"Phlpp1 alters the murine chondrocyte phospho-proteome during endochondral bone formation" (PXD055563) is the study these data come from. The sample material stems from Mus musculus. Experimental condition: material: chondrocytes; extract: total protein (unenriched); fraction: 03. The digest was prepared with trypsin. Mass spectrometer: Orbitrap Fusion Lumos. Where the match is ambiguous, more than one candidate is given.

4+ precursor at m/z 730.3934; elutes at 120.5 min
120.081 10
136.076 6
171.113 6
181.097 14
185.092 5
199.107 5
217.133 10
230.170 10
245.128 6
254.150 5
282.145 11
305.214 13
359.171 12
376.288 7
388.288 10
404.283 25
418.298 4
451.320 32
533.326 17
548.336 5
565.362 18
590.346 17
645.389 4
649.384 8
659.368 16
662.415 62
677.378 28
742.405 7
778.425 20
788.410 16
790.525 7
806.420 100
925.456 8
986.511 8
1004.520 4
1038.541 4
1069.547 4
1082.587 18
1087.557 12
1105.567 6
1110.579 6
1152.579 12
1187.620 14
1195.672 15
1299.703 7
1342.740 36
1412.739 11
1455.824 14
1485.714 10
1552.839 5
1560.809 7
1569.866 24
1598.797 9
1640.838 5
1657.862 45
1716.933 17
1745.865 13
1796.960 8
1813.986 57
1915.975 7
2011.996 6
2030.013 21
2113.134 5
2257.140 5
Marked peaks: none made
Best hit: none found
Measured neutral mass: 2917.544 Da